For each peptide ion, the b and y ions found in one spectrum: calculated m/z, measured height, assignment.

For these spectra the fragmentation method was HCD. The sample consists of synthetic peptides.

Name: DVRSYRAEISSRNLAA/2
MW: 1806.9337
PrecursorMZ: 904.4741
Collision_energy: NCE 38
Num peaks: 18
161.092 6 y2
215.103 11 b2
371.204 22 b3
544.320 9 y5
631.352 8 y6
710.868 19 b12^2
718.384 14 y7
719.376 18 y13^2
767.890 13 b13^2
797.426 11 y14^2
824.432 10 b14^2
831.468 29 y8
846.961 100 y15^2
848.437 9 b7
859.950 14 b15^2
1031.548 24 y10
1420.729 13 b12
1437.745 7 y13

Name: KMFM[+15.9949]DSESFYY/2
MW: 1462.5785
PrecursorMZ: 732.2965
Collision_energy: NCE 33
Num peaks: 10
182.081 100 y1
260.143 4 b2
345.145 75 y2
407.211 7 b3
554.247 7 b4
669.273 13 b5
756.305 9 b6
885.348 26 b7
972.380 58 b8
1119.448 70 b9

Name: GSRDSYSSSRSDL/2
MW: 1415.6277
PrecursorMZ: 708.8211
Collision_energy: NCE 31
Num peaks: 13
301.162 5 b3
416.189 17 b4
542.244 12 b10^2
585.760 5 b11^2
636.794 4 y11^2
643.274 100 b12^2
664.326 6 y6
751.358 16 y7
753.316 5 b7
840.348 4 b8
914.421 5 y8
1001.453 18 y9
1116.480 9 y10

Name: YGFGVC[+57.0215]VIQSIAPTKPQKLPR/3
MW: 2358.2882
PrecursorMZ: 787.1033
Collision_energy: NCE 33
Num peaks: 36
175.119 7 y1
221.092 42 b2
272.172 22 y2
368.160 14 b3
369.735 6 y6^2
385.256 12 y3
425.182 28 b4
433.782 6 y7^2
484.306 3 y8^2
524.250 9 b5
532.832 47 y9^2
568.351 36 y10^2
624.893 9 y11^2
641.409 2 y5
668.409 38 y12^2
684.281 4 b6
732.438 41 y13^2
738.462 77 y6
783.349 5 b7
788.980 58 y14^2
838.515 26 y15^2
866.557 8 y7
896.433 4 b8
918.530 84 y16^2
967.605 7 y8
968.064 12 y17^2
996.575 38 y18^2
1064.657 100 y9
1070.109 6 y19^2
1098.620 12 y20^2
1111.524 2 b10
1135.695 56 y10
1248.779 13 y11
1335.811 25 y12
1463.869 14 y13
1576.953 6 y14

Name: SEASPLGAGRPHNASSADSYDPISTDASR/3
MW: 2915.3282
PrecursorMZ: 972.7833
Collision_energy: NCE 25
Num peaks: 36
175.119 5 y1
288.119 6 b3
333.188 15 y3
375.151 30 b4
423.719 9 y8^2
472.204 9 b5
549.263 7 y5
585.288 9 b6
636.295 19 y6
637.815 5 b13^2
642.309 10 b7
673.334 14 b14^2
713.346 4 b8
716.850 9 b15^2
749.379 5 y7
760.366 5 b16^2
770.368 4 b9
795.885 9 b17^2
846.432 100 y8
853.398 28 b18^2
896.914 12 b19^2
926.469 12 b10
961.458 39 y9
978.446 11 b20^2
995.940 12 y19^2
1035.959 50 b21^2
1102.502 8 y21^2
1124.522 10 y10
1138.020 9 y22^2
1166.531 22 y23^2
1211.554 16 y11
1271.599 43 y25^2
1326.581 15 y12
1397.618 5 y13
1484.650 6 y14
1571.682 7 y15

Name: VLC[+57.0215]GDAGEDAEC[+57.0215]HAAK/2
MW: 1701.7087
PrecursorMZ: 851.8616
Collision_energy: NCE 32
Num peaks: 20
147.113 14 y1
213.160 36 b2
218.150 22 y2
289.187 15 y3
373.190 26 b3
426.246 12 y4
586.277 37 y5
673.297 10 b7
715.319 18 y6
745.785 91 y14^2
786.356 35 y7
802.327 25 y15^2
802.340 25 b8
901.383 39 y8
1030.426 17 y9
1087.447 100 y10
1158.484 56 y11
1273.511 24 y12
1330.533 74 y13
1490.563 38 y14

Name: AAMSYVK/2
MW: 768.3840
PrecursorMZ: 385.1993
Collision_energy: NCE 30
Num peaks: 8
143.081 81 b2
147.113 85 y1
246.181 90 y2
314.162 3 y5^2
409.245 34 y3
496.277 98 y4
627.317 100 y5
698.354 37 y6

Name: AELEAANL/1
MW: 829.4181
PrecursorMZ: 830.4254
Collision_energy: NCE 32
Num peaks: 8
201.087 87 b2
246.145 19 y2
314.171 100 b3
317.182 6 y3
388.219 4 y4
443.214 29 b4
514.251 23 b5
585.288 12 b6

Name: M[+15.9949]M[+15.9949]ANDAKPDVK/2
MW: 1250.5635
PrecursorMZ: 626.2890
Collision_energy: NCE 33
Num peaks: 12
147.113 32 y1
246.181 43 y2
295.078 36 b2
366.115 16 b3
458.261 100 y4
586.356 12 y5
595.185 18 b5
657.393 25 y6
772.420 15 y7
794.317 11 b7
886.463 26 y8
957.500 47 y9

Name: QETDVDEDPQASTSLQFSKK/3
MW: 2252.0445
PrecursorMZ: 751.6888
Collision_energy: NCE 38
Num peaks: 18
147.113 39 y1
258.108 55 b2
275.208 22 y2
359.156 16 b3
362.240 53 y3
474.183 13 b4
509.308 65 y4
573.251 18 b5
637.367 27 y5
661.359 67 y12^2
750.451 20 y6
837.483 48 y7
932.348 21 b8
938.531 50 y8
1025.563 100 y9
1096.600 90 y10
1224.658 15 y11
1321.711 42 y12

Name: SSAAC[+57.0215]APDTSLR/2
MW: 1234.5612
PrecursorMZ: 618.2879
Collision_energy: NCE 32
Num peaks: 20
175.071 7 b2
175.119 6 y1
246.108 25 b3
288.203 1 y2
317.146 15 b4
344.685 5 y6^2
375.235 3 y3
380.203 1 y7^2
460.219 3 y8^2
476.283 24 y4
477.176 3 b5
495.737 1 y9^2
548.213 2 b6
591.310 4 y5
688.362 100 y6
759.400 52 y7
919.430 54 y8
990.467 22 y9
1061.504 7 y10
1148.536 1 y11

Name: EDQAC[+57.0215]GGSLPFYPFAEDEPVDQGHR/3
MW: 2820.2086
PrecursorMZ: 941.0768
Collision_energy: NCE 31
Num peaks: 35
175.119 23 y1
245.077 4 b2
312.178 3 y2
369.199 18 y3
373.135 44 b3
404.707 13 y7^2
444.173 25 b4
497.258 72 y4
591.263 7 y10^2
604.203 7 b5
612.285 20 y5
626.781 11 y11^2
700.315 5 y12^2
711.353 6 y6
718.246 5 b7
748.842 92 y13^2
805.278 4 b8
808.406 86 y7
830.374 48 y14^2
918.362 13 b9
937.449 43 y8
952.434 67 y16^2
1008.976 9 y17^2
1052.476 31 y9
1052.492 31 y18^2
1109.514 11 y20^2
1162.483 5 b11
1181.518 35 y10
1189.529 4 y21^2
1252.555 33 y11
1325.547 6 b12
1399.624 12 y12
1496.676 100 y13
1659.740 4 y14
1903.861 10 y16

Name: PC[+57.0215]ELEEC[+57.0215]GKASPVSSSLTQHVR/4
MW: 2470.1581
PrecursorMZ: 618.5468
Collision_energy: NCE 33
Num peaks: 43
175.119 23 y1
206.127 4 y3^2
258.091 30 b2
274.187 14 y2
320.680 18 y5^2
377.222 11 y6^2
387.133 22 b3
411.246 32 y3
420.738 10 y7^2
464.254 6 y8^2
500.217 18 b4
507.770 7 y9^2
539.305 41 y4
552.228 5 b9^2
587.747 8 b10^2
605.831 15 y11^2
629.260 19 b5
631.263 50 b11^2
640.353 100 y5
649.347 6 y12^2
679.789 5 b12^2
695.685 3 y19^3
729.324 14 b13^2
738.699 3 y20^3
748.913 4 y14^2
753.437 29 y6
758.303 11 b6
766.356 3 b21^3
772.840 6 b14^2
777.423 8 y15^2
792.042 5 y21^3
840.469 28 y7
857.439 5 y16^2
859.872 3 b16^2
918.333 5 b7
921.960 4 y17^2
927.501 23 y8
986.481 8 y18^2
1014.533 45 y9
1043.023 3 y19^2
1113.601 5 y10
1210.654 8 y11
1261.519 4 b11